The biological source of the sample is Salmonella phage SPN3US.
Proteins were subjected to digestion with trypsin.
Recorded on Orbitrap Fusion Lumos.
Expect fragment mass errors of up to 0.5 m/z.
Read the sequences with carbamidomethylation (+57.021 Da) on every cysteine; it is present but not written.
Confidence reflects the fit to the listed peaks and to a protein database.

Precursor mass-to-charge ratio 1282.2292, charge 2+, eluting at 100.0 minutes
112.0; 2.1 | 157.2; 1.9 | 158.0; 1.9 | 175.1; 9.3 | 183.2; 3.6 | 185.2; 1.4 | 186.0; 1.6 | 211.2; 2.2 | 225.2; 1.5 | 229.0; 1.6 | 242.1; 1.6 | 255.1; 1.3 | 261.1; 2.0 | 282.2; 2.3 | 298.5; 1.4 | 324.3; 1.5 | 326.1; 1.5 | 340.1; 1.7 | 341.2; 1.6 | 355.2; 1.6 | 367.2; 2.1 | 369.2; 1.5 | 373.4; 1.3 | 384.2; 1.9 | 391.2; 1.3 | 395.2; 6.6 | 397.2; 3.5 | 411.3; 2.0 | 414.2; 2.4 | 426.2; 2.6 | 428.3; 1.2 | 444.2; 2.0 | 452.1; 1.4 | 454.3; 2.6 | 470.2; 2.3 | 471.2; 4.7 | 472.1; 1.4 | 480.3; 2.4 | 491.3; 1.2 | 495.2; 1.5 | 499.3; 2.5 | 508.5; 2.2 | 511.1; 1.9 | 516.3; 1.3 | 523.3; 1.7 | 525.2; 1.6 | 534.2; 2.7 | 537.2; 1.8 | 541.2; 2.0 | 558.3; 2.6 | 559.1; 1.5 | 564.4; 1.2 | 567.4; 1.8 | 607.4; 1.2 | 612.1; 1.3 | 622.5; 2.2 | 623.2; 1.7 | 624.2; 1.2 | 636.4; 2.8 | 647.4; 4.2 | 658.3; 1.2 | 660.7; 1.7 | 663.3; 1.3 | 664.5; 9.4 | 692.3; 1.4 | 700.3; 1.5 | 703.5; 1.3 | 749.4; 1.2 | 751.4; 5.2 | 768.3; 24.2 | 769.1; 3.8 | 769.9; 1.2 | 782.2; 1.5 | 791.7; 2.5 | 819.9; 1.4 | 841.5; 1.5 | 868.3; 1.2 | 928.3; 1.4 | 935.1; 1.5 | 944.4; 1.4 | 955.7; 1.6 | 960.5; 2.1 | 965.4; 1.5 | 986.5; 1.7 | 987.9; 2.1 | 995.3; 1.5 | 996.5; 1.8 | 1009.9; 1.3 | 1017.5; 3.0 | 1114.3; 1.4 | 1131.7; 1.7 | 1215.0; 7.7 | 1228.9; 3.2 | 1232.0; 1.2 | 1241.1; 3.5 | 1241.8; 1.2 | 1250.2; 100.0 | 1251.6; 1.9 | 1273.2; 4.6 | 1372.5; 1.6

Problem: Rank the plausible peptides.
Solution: LPLALRPGM[Oxidation]LIGALSFEPLSGPAAR
Conf.: almost certain, 99%

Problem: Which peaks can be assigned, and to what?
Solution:
y1: 175.1
a2: 183.2
b2: 211.2
a4: 367.2
b4: 395.2
y4-NH3: 397.2
y4: 414.2
y5-NH3: 454.3
y5: 471.2
y5 isotope: 472.1
a5: 480.3
b5: 508.5
y6-NH3: 541.2
y6: 558.3
a6: 636.4
b6-NH3: 647.4
b6: 664.5
y8-NH3: 751.4
y8: 768.3
precursor-H2O++: 1273.2